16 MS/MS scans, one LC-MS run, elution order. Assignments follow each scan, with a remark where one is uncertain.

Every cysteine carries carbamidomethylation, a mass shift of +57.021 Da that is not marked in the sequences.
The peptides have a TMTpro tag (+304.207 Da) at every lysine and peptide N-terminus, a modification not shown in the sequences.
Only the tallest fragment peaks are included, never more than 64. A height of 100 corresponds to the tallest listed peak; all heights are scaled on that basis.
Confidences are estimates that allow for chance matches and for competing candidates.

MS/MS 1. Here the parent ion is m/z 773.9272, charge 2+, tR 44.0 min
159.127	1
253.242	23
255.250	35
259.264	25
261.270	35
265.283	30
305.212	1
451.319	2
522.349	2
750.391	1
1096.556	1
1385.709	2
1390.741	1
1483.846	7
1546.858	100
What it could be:
1. SESAASSTAK, probable, 90%
Calculated mass: 1545.8495 Da
Ion assignments:
159.127	1	unknown
253.242	23	unknown
255.250	35	unknown
259.264	25	unknown
261.270	35	unknown
265.283	30	unknown
305.212	1	cleaved tag
451.319	2	y1
522.349	2	y2
750.391	1	b5
1096.556	1	b9
1385.709	2	unknown
1390.741	1	unknown
1483.846	7	unknown
1546.858	100	prec

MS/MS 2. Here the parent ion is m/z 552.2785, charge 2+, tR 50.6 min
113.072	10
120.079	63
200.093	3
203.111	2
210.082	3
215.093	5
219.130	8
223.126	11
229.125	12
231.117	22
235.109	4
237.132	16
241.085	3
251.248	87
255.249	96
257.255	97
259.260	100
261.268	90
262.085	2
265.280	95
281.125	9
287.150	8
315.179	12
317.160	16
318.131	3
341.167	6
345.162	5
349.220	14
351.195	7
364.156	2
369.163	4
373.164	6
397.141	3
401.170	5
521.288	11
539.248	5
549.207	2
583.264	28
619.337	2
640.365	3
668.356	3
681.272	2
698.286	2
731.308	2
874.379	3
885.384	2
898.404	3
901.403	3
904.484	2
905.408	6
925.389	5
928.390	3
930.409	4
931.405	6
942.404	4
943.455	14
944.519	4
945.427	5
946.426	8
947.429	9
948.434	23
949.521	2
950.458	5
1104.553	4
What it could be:
1. ESFGGM[Oxidation]R, likely, 80%
Ion assignments:
113.072	10	unknown
120.079	63	imm(F)
200.093	3	unknown
203.111	2	unknown
210.082	3	unknown
215.093	5	unknown
219.130	8	unknown
223.126	11	unknown
229.125	12	unknown
231.117	22	unknown
235.109	4	unknown
237.132	16	unknown
241.085	3	unknown
251.248	87	unknown
255.249	96	unknown
257.255	97	unknown
259.260	100	unknown
261.268	90	unknown
262.085	2	unknown
265.280	95	unknown
281.125	9	unknown
287.150	8	unknown
315.179	12	y3-CH4SO
317.160	16	unknown
318.131	3	unknown
341.167	6	unknown
345.162	5	unknown
349.220	14	unknown
351.195	7	unknown
364.156	2	unknown
369.163	4	unknown
373.164	6	unknown
397.141	3	unknown
401.170	5	unknown
521.288	11	b2
539.248	5	unknown
549.207	2	unknown
583.264	28	y5
619.337	2	unknown
640.365	3	a3
668.356	3	b3
681.272	2	unknown
698.286	2	unknown
731.308	2	unknown
874.379	3	unknown
885.384	2	unknown
898.404	3	unknown
901.403	3	unknown
904.484	2	unknown
905.408	6	unknown
925.389	5	unknown
928.390	3	unknown
930.409	4	unknown
931.405	6	unknown
942.404	4	unknown
943.455	14	unknown
944.519	4	unknown
945.427	5	unknown
946.426	8	unknown
947.429	9	unknown
948.434	23	unknown
949.521	2	unknown
950.458	5	unknown
1104.553	4	unknown

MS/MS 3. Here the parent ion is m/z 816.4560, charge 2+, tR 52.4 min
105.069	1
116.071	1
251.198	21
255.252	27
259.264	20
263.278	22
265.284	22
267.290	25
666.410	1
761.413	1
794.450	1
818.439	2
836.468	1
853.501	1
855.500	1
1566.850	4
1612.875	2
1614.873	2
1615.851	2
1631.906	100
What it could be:
1. GETSVSTSQK, possible, 60%
Ion assignments:
105.069	1	unknown
116.071	1	unknown
251.198	21	unknown
255.252	27	unknown
259.264	20	unknown
263.278	22	unknown
265.284	22	unknown
267.290	25	unknown
666.410	1	y3
761.413	1	unknown
794.450	1	unknown
818.439	2	unknown
836.468	1	y5-H2O
853.501	1	unknown
855.500	1	unknown
1566.850	4	unknown
1612.875	2	unknown
1614.873	2	unknown
1615.851	2	unknown
1631.906	100	prec

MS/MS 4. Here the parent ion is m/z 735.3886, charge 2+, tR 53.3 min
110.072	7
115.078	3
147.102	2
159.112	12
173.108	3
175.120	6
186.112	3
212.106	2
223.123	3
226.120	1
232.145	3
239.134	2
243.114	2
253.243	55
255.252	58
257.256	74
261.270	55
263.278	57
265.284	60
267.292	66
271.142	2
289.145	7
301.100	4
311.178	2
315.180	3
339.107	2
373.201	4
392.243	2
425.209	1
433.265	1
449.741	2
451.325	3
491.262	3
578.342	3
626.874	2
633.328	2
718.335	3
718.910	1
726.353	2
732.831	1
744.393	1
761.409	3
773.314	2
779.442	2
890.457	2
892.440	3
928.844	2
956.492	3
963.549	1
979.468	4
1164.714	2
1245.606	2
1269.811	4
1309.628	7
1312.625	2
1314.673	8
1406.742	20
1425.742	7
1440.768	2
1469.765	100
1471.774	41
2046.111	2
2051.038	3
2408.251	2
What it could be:
1. SVSVTTAGQCR, probable, 90%
Calculated mass: 1468.7629 Da
Ion assignments:
110.072	7	unknown
115.078	3	unknown
147.102	2	unknown
159.112	12	unknown
173.108	3	unknown
175.120	6	y1
186.112	3	unknown
212.106	2	unknown
223.123	3	unknown
226.120	1	unknown
232.145	3	unknown
239.134	2	unknown
243.114	2	unknown
253.243	55	unknown
255.252	58	unknown
257.256	74	unknown
261.270	55	unknown
263.278	57	unknown
265.284	60	unknown
267.292	66	unknown
271.142	2	unknown
289.145	7	unknown
301.100	4	unknown
311.178	2	unknown
315.180	3	unknown
339.107	2	unknown
373.201	4	unknown
392.243	2	b1
425.209	1	unknown
433.265	1	unknown
449.741	2	unknown
451.325	3	unknown
491.262	3	unknown
578.342	3	b3
626.874	2	unknown
633.328	2	unknown
718.335	3	unknown
718.910	1	unknown
726.353	2	unknown
732.831	1	unknown
744.393	1	unknown
761.409	3	unknown
773.314	2	unknown
779.442	2	unknown
890.457	2	unknown
892.440	3	y8
928.844	2	unknown
956.492	3	unknown
963.549	1	unknown
979.468	4	y9
1164.714	2	unknown
1245.606	2	unknown
1269.811	4	unknown
1309.628	7	unknown
1312.625	2	unknown
1314.673	8	unknown
1406.742	20	unknown
1425.742	7	unknown
1440.768	2	unknown
1469.765	100	unknown
1471.774	41	unknown
2046.111	2	unknown
2051.038	3	unknown
2408.251	2	unknown

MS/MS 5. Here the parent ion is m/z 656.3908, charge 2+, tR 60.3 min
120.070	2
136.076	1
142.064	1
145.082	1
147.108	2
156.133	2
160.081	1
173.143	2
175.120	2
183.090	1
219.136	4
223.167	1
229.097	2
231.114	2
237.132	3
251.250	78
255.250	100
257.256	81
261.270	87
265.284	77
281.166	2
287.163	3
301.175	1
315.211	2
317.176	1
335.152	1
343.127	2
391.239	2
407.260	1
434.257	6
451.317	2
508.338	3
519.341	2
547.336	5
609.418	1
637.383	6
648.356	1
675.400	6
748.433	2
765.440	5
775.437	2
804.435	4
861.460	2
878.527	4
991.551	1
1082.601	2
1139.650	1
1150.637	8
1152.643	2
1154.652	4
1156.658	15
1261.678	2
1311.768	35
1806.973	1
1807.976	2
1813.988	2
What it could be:
1. ELAGEGK, probable, 90%
Calculated mass: 1310.7691 Da
Source protein: Protein FAM237A isoform X1 (Fam237a, A0A9J7GQN3)
Ion assignments:
120.070	2	unknown
136.076	1	unknown
142.064	1	unknown
145.082	1	unknown
147.108	2	unknown
156.133	2	unknown
160.081	1	unknown
173.143	2	unknown
175.120	2	unknown
183.090	1	unknown
219.136	4	unknown
223.167	1	unknown
229.097	2	unknown
231.114	2	unknown
237.132	3	unknown
251.250	78	unknown
255.250	100	unknown
257.256	81	unknown
261.270	87	unknown
265.284	77	unknown
281.166	2	unknown
287.163	3	unknown
301.175	1	unknown
315.211	2	unknown
317.176	1	unknown
335.152	1	unknown
343.127	2	unknown
391.239	2	unknown
407.260	1	unknown
434.257	6	b1
451.317	2	y1
508.338	3	y2
519.341	2	a2
547.336	5	b2
609.418	1	unknown
637.383	6	y3
648.356	1	unknown
675.400	6	b4
748.433	2	unknown
765.440	5	y5
775.437	2	unknown
804.435	4	b5
861.460	2	b6
878.527	4	y6
991.551	1	unknown
1082.601	2	unknown
1139.650	1	unknown
1150.637	8	unknown
1152.643	2	unknown
1154.652	4	unknown
1156.658	15	unknown
1261.678	2	unknown
1311.768	35	prec
1806.973	1	unknown
1807.976	2	unknown
1813.988	2	unknown

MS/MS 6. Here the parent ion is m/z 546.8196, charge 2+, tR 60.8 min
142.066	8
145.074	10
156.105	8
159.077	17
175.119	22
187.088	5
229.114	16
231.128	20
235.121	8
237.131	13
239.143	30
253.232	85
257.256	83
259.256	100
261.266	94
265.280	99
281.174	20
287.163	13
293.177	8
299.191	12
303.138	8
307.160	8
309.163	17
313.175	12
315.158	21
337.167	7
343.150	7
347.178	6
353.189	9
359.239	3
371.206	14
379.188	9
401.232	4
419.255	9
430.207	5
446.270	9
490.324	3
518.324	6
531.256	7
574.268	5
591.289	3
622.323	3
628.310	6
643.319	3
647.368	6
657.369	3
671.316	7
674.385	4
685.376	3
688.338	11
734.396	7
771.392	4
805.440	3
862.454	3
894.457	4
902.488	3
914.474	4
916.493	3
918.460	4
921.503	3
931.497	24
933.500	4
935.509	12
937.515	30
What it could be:
1. NVESALR, probable, 85%
Calculated mass: 1091.6260 Da
Ion assignments:
142.066	8	unknown
145.074	10	unknown
156.105	8	unknown
159.077	17	unknown
175.119	22	y1
187.088	5	unknown
229.114	16	unknown
231.128	20	unknown
235.121	8	unknown
237.131	13	unknown
239.143	30	unknown
253.232	85	unknown
257.256	83	unknown
259.256	100	unknown
261.266	94	unknown
265.280	99	unknown
281.174	20	unknown
287.163	13	unknown
293.177	8	unknown
299.191	12	unknown
303.138	8	unknown
307.160	8	unknown
309.163	17	unknown
313.175	12	unknown
315.158	21	unknown
337.167	7	unknown
343.150	7	unknown
347.178	6	unknown
353.189	9	unknown
359.239	3	y3
371.206	14	unknown
379.188	9	unknown
401.232	4	unknown
419.255	9	b1
430.207	5	unknown
446.270	9	y4
490.324	3	a2
518.324	6	b2
531.256	7	unknown
574.268	5	unknown
591.289	3	unknown
622.323	3	unknown
628.310	6	unknown
643.319	3	unknown
647.368	6	b3
657.369	3	unknown
671.316	7	unknown
674.385	4	y6
685.376	3	unknown
688.338	11	unknown
734.396	7	b4
771.392	4	unknown
805.440	3	b5
862.454	3	unknown
894.457	4	unknown
902.488	3	unknown
914.474	4	unknown
916.493	3	unknown
918.460	4	unknown
921.503	3	unknown
931.497	24	unknown
933.500	4	unknown
935.509	12	unknown
937.515	30	unknown

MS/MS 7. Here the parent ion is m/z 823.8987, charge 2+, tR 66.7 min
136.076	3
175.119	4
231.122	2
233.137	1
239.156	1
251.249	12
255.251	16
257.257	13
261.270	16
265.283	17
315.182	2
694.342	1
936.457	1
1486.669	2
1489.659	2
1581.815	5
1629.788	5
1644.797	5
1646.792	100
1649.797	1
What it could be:
1. CQTAGNPYFER, probable, 90%
Calculated mass: 1645.7843 Da
Ion assignments:
136.076	3	imm(Y)
175.119	4	y1
231.122	2	unknown
233.137	1	unknown
239.156	1	unknown
251.249	12	unknown
255.251	16	unknown
257.257	13	unknown
261.270	16	unknown
265.283	17	unknown
315.182	2	unknown
694.342	1	b3
936.457	1	b6
1486.669	2	unknown
1489.659	2	unknown
1581.815	5	unknown
1629.788	5	unknown
1644.797	5	unknown
1646.792	100	prec
1649.797	1	unknown

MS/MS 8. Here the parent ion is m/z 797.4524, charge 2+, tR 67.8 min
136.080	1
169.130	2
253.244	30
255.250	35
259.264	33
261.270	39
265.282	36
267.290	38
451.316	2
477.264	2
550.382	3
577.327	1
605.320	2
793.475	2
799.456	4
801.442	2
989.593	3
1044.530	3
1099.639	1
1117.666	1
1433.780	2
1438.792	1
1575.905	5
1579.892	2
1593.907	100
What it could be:
1. GDQPVQDVK, probable, 90%
Calculated mass: 1592.9019 Da
Source protein: Rab9 effector protein with kelch motifs (Rabepk, G3I8S0)
Ion assignments:
136.080	1	unknown
169.130	2	unknown
253.244	30	unknown
255.250	35	unknown
259.264	33	unknown
261.270	39	unknown
265.282	36	unknown
267.290	38	unknown
451.316	2	y1
477.264	2	b2
550.382	3	y2
577.327	1	a3
605.320	2	b3
793.475	2	y4
799.456	4	unknown
801.442	2	b5
989.593	3	y6
1044.530	3	b7
1099.639	1	y7-H2O
1117.666	1	y7
1433.780	2	unknown
1438.792	1	unknown
1575.905	5	unknown
1579.892	2	unknown
1593.907	100	prec

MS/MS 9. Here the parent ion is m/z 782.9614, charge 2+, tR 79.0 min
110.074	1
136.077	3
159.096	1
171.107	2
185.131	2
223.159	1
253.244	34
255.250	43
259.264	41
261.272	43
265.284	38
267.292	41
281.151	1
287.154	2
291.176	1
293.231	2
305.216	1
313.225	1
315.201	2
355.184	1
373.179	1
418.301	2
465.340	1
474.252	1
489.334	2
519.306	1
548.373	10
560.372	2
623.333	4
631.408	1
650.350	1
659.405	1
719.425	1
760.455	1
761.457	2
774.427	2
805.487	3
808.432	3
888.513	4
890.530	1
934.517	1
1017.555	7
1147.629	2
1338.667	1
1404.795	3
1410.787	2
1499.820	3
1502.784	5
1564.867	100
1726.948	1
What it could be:
1. LAAAEGAEPK, probable, 90%
Calculated mass: 1563.9118 Da
Ion assignments:
110.074	1	unknown
136.077	3	unknown
159.096	1	unknown
171.107	2	unknown
185.131	2	unknown
223.159	1	unknown
253.244	34	unknown
255.250	43	unknown
259.264	41	unknown
261.272	43	unknown
265.284	38	unknown
267.292	41	unknown
281.151	1	unknown
287.154	2	unknown
291.176	1	unknown
293.231	2	unknown
305.216	1	cleaved tag
313.225	1	unknown
315.201	2	unknown
355.184	1	unknown
373.179	1	unknown
418.301	2	b1
465.340	1	unknown
474.252	1	unknown
489.334	2	b2
519.306	1	unknown
548.373	10	y2
560.372	2	b3
623.333	4	unknown
631.408	1	b4
650.350	1	unknown
659.405	1	y3-H2O
719.425	1	unknown
760.455	1	b5
761.457	2	unknown
774.427	2	unknown
805.487	3	y5
808.432	3	unknown
888.513	4	b7
890.530	1	unknown
934.517	1	y6
1017.555	7	b8
1147.629	2	y9
1338.667	1	unknown
1404.795	3	unknown
1410.787	2	unknown
1499.820	3	unknown
1502.784	5	unknown
1564.867	100	unknown
1726.948	1	unknown

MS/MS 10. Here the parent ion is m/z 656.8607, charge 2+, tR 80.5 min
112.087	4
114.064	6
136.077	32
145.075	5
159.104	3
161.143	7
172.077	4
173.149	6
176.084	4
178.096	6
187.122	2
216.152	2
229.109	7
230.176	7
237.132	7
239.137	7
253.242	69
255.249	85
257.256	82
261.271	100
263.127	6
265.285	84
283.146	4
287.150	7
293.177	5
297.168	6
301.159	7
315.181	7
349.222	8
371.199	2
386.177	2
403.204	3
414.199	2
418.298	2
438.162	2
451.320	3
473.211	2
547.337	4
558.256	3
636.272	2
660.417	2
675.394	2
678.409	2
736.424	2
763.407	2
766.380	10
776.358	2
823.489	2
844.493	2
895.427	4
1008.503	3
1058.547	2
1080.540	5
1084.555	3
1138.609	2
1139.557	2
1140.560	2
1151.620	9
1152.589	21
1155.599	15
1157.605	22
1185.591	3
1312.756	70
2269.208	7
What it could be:
1. LELYSNNR, probable, 90%
Calculated mass: 1311.7108 Da
Source protein: Transmembrane 9 superfamily member (Tm9sf4, A0A9J7G615)
Ion assignments:
112.087	4	imm(R-NH3)
114.064	6	unknown
136.077	32	imm(Y)
145.075	5	unknown
159.104	3	unknown
161.143	7	unknown
172.077	4	unknown
173.149	6	unknown
176.084	4	unknown
178.096	6	unknown
187.122	2	unknown
216.152	2	unknown
229.109	7	unknown
230.176	7	unknown
237.132	7	unknown
239.137	7	unknown
253.242	69	unknown
255.249	85	unknown
257.256	82	unknown
261.271	100	unknown
263.127	6	unknown
265.285	84	unknown
283.146	4	unknown
287.150	7	unknown
293.177	5	unknown
297.168	6	unknown
301.159	7	unknown
315.181	7	unknown
349.222	8	unknown
371.199	2	unknown
386.177	2	y3-NH3
403.204	3	y3
414.199	2	unknown
418.298	2	b1
438.162	2	unknown
451.320	3	unknown
473.211	2	y4-NH3
547.337	4	b2
558.256	3	unknown
636.272	2	y5-NH3
660.417	2	b3
675.394	2	unknown
678.409	2	unknown
736.424	2	unknown
763.407	2	unknown
766.380	10	y6
776.358	2	unknown
823.489	2	b4
844.493	2	unknown
895.427	4	y7
1008.503	3	unknown
1058.547	2	unknown
1080.540	5	unknown
1084.555	3	unknown
1138.609	2	b7
1139.557	2	unknown
1140.560	2	unknown
1151.620	9	unknown
1152.589	21	unknown
1155.599	15	unknown
1157.605	22	unknown
1185.591	3	unknown
1312.756	70	unknown
2269.208	7	unknown

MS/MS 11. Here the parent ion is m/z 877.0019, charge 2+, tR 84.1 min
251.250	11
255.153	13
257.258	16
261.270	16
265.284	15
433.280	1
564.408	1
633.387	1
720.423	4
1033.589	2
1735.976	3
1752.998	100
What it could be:
1. QSLSPEQDIK, probable, 90%
Calculated mass: 1751.9915 Da
Ion assignments:
251.250	11	unknown
255.153	13	unknown
257.258	16	unknown
261.270	16	unknown
265.284	15	unknown
433.280	1	b1
564.408	1	y2
633.387	1	b3
720.423	4	b4
1033.589	2	y6
1735.976	3	unknown
1752.998	100	prec

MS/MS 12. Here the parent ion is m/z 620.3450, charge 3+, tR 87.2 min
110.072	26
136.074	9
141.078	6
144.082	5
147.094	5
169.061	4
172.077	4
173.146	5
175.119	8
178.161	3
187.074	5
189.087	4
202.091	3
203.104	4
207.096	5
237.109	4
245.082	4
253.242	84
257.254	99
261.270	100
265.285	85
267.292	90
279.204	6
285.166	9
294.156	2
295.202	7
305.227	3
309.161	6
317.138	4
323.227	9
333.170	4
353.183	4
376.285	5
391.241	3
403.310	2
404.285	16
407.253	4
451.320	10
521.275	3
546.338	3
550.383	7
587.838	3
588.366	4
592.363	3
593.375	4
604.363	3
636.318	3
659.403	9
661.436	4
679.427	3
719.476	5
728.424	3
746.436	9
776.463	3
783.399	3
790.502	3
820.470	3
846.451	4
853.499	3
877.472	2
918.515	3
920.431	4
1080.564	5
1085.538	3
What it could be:
1. VPSASMSSEEVK, probable, 90%
Calculated mass: 1858.0003 Da
Source protein: Nephrocystin-4 isoform X11 (LOC100772374, A0A9J7K479)
Ion assignments:
110.072	26	unknown
136.074	9	unknown
141.078	6	unknown
144.082	5	unknown
147.094	5	unknown
169.061	4	unknown
172.077	4	unknown
173.146	5	unknown
175.119	8	unknown
178.161	3	unknown
187.074	5	unknown
189.087	4	unknown
202.091	3	unknown
203.104	4	unknown
207.096	5	unknown
237.109	4	unknown
245.082	4	unknown
253.242	84	unknown
257.254	99	unknown
261.270	100	unknown
265.285	85	unknown
267.292	90	unknown
279.204	6	unknown
285.166	9	unknown
294.156	2	unknown
295.202	7	unknown
305.227	3	unknown
309.161	6	unknown
317.138	4	unknown
323.227	9	unknown
333.170	4	unknown
353.183	4	unknown
376.285	5	a1
391.241	3	unknown
403.310	2	unknown
404.285	16	b1
407.253	4	unknown
451.320	10	y1
521.275	3	unknown
546.338	3	unknown
550.383	7	y2
587.838	3	unknown
588.366	4	b3
592.363	3	unknown
593.375	4	unknown
604.363	3	unknown
636.318	3	y9++
659.403	9	b4
661.436	4	unknown
679.427	3	y3
719.476	5	unknown
728.424	3	b5-H2O
746.436	9	b5
776.463	3	unknown
783.399	3	unknown
790.502	3	unknown
820.470	3	unknown
846.451	4	unknown
853.499	3	unknown
877.472	2	b6
918.515	3	unknown
920.431	4	unknown
1080.564	5	unknown
1085.538	3	unknown

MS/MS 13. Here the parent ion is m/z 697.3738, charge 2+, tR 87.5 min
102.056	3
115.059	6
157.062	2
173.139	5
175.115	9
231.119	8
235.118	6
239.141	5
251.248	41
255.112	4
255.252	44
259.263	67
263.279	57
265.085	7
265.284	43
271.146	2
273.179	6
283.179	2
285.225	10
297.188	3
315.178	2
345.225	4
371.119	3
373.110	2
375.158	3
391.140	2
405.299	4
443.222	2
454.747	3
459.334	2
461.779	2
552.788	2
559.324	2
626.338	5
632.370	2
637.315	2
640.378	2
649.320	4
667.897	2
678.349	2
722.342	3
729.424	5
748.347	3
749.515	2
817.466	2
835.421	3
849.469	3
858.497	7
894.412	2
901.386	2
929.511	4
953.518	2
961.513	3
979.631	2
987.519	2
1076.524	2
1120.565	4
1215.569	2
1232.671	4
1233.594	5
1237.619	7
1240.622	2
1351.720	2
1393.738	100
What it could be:
1. CAEGLVDAVR, probable, 90%
Calculated mass: 1392.7356 Da
Source protein: Conserved oligomeric Golgi complex subunit 1 (Cog1, A0A8C2MH76)
Ion assignments:
102.056	3	imm(E)
115.059	6	unknown
157.062	2	unknown
173.139	5	unknown
175.115	9	unknown
231.119	8	unknown
235.118	6	unknown
239.141	5	unknown
251.248	41	unknown
255.112	4	unknown
255.252	44	unknown
259.263	67	unknown
263.279	57	unknown
265.085	7	unknown
265.284	43	unknown
271.146	2	unknown
273.179	6	unknown
283.179	2	unknown
285.225	10	unknown
297.188	3	unknown
315.178	2	unknown
345.225	4	y3
371.119	3	unknown
373.110	2	unknown
375.158	3	unknown
391.140	2	unknown
405.299	4	unknown
443.222	2	y4-NH3
454.747	3	unknown
459.334	2	unknown
461.779	2	unknown
552.788	2	unknown
559.324	2	y5
626.338	5	unknown
632.370	2	unknown
637.315	2	unknown
640.378	2	unknown
649.320	4	unknown
667.897	2	unknown
678.349	2	unknown
722.342	3	b4
729.424	5	y7
748.347	3	unknown
749.515	2	unknown
817.466	2	unknown
835.421	3	b5
849.469	3	unknown
858.497	7	unknown
894.412	2	unknown
901.386	2	unknown
929.511	4	y9
953.518	2	unknown
961.513	3	unknown
979.631	2	unknown
987.519	2	unknown
1076.524	2	unknown
1120.565	4	b8
1215.569	2	unknown
1232.671	4	unknown
1233.594	5	unknown
1237.619	7	unknown
1240.622	2	unknown
1351.720	2	unknown
1393.738	100	prec

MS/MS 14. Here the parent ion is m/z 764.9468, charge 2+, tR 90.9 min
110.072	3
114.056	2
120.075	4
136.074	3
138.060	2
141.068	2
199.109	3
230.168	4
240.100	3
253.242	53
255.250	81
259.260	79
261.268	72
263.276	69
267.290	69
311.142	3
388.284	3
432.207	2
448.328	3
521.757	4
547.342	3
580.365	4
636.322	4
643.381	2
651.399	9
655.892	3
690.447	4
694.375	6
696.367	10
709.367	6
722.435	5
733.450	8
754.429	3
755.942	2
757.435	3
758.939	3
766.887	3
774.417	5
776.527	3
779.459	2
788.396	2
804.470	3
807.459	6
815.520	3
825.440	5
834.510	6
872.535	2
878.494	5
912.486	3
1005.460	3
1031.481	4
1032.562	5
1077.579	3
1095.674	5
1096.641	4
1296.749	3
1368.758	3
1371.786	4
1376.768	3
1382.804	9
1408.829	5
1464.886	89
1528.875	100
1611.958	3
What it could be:
1. EIM[Oxidation]IAAEK, probable, 90%
Calculated mass: 1527.8828 Da
Source protein: Cytochrome c oxidase subunit 5B, mitochondrial (LOC100768321, G3H1Q7)
Ion assignments:
110.072	3	unknown
114.056	2	unknown
120.075	4	unknown
136.074	3	unknown
138.060	2	unknown
141.068	2	unknown
199.109	3	unknown
230.168	4	unknown
240.100	3	unknown
253.242	53	unknown
255.250	81	unknown
259.260	79	unknown
261.268	72	unknown
263.276	69	unknown
267.290	69	unknown
311.142	3	unknown
388.284	3	unknown
432.207	2	unknown
448.328	3	unknown
521.757	4	unknown
547.342	3	b2
580.365	4	y2
636.322	4	unknown
643.381	2	unknown
651.399	9	y3
655.892	3	unknown
690.447	4	unknown
694.375	6	b3
696.367	10	unknown
709.367	6	unknown
722.435	5	y4
733.450	8	unknown
754.429	3	unknown
755.942	2	prec-H2O++
757.435	3	unknown
758.939	3	unknown
766.887	3	unknown
774.417	5	unknown
776.527	3	unknown
779.459	2	a4
788.396	2	unknown
804.470	3	unknown
807.459	6	b4
815.520	3	unknown
825.440	5	unknown
834.510	6	unknown
872.535	2	unknown
878.494	5	b5
912.486	3	unknown
1005.460	3	unknown
1031.481	4	unknown
1032.562	5	unknown
1077.579	3	unknown
1095.674	5	unknown
1096.641	4	unknown
1296.749	3	unknown
1368.758	3	unknown
1371.786	4	unknown
1376.768	3	unknown
1382.804	9	unknown
1408.829	5	unknown
1464.886	89	unknown
1528.875	100	unknown
1611.958	3	unknown

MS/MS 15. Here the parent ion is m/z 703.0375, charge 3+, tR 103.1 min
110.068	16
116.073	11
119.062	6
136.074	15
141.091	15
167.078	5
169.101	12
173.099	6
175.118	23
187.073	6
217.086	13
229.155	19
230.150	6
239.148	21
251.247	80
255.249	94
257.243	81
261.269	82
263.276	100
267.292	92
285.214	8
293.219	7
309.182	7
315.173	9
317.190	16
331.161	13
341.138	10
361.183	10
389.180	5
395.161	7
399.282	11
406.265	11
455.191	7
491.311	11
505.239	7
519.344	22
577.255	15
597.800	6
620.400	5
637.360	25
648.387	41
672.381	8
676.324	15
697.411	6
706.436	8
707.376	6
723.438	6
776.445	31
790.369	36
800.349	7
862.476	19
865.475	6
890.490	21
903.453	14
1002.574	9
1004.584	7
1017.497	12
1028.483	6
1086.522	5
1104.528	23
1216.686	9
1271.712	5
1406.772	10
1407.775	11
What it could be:
1. TIEQNLSNINVSEADR, confident, 99%
Calculated mass: 2106.0878 Da
Source protein: Condensin complex subunit 2 (Ncaph, A0A9J7JTW2)
Ion assignments:
110.068	16	unknown
116.073	11	unknown
119.062	6	unknown
136.074	15	unknown
141.091	15	unknown
167.078	5	unknown
169.101	12	unknown
173.099	6	unknown
175.118	23	y1
187.073	6	unknown
217.086	13	unknown
229.155	19	unknown
230.150	6	unknown
239.148	21	unknown
251.247	80	unknown
255.249	94	unknown
257.243	81	unknown
261.269	82	unknown
263.276	100	unknown
267.292	92	unknown
285.214	8	unknown
293.219	7	unknown
309.182	7	unknown
315.173	9	unknown
317.190	16	unknown
331.161	13	unknown
341.138	10	unknown
361.183	10	y3
389.180	5	unknown
395.161	7	unknown
399.282	11	unknown
406.265	11	b1
455.191	7	unknown
491.311	11	unknown
505.239	7	unknown
519.344	22	b2
577.255	15	y5
597.800	6	unknown
620.400	5	a3
637.360	25	unknown
648.387	41	b3
672.381	8	unknown
676.324	15	y6
697.411	6	unknown
706.436	8	unknown
707.376	6	unknown
723.438	6	unknown
776.445	31	b4
790.369	36	y7
800.349	7	unknown
862.476	19	unknown
865.475	6	unknown
890.490	21	b5
903.453	14	y8
1002.574	9	unknown
1004.584	7	unknown
1017.497	12	y9
1028.483	6	unknown
1086.522	5	y10-H2O
1104.528	23	y10
1216.686	9	unknown
1271.712	5	unknown
1406.772	10	unknown
1407.775	11	unknown

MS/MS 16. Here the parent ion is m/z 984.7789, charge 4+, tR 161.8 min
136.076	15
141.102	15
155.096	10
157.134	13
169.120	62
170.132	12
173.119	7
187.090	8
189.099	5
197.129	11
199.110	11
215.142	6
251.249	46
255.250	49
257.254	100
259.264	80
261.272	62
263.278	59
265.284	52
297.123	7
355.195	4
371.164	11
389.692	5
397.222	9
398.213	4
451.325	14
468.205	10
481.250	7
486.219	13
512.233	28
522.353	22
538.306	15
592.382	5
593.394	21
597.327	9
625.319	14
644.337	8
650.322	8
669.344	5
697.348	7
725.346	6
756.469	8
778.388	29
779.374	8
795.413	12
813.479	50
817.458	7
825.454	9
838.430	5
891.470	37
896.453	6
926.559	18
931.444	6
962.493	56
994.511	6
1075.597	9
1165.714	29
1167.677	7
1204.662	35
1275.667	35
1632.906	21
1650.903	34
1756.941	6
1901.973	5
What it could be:
1. CGQQLAIEAPVEADLVSTVPESATPAALGYAAK, probable, 90%
Calculated mass: 3935.0847 Da
Source protein: Amidophosphoribosyltransferase (Ppat, A0A061IN58)
Ion assignments:
136.076	15	imm(Y)
141.102	15	unknown
155.096	10	unknown
157.134	13	unknown
169.120	62	unknown
170.132	12	unknown
173.119	7	unknown
187.090	8	unknown
189.099	5	unknown
197.129	11	unknown
199.110	11	unknown
215.142	6	unknown
251.249	46	unknown
255.250	49	unknown
257.254	100	unknown
259.264	80	unknown
261.272	62	unknown
263.278	59	unknown
265.284	52	unknown
297.123	7	unknown
355.195	4	unknown
371.164	11	unknown
389.692	5	unknown
397.222	9	unknown
398.213	4	unknown
451.325	14	y1
468.205	10	unknown
481.250	7	unknown
486.219	13	internal PESAT
512.233	28	internal PVEAD
522.353	22	y2
538.306	15	unknown
592.382	5	unknown
593.394	21	y3
597.327	9	unknown
625.319	14	internal PVEADL
644.337	8	unknown
650.322	8	b3
669.344	5	unknown
697.348	7	unknown
725.346	6	unknown
756.469	8	y4
778.388	29	b4
779.374	8	unknown
795.413	12	unknown
813.479	50	y5
817.458	7	unknown
825.454	9	unknown
838.430	5	unknown
891.470	37	b5
896.453	6	unknown
926.559	18	y6
931.444	6	unknown
962.493	56	b6
994.511	6	unknown
1075.597	9	b7
1165.714	29	unknown
1167.677	7	unknown
1204.662	35	unknown
1275.667	35	b9
1632.906	21	y14-H2O
1650.903	34	y14
1756.941	6	unknown
1901.973	5	unknown

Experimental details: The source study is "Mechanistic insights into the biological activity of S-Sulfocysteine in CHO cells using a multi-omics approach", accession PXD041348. The origin of the sample is Cricetulus griseus. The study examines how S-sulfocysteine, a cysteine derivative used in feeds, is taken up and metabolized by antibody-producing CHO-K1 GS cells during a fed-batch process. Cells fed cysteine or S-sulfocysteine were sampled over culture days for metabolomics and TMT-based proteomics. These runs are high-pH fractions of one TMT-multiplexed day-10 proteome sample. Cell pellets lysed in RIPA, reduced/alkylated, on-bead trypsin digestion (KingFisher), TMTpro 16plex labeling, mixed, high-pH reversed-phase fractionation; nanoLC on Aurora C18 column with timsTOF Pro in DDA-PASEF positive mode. Peptides were produced with trypsin as the protease. The spectra were recorded on timsTOF Pro.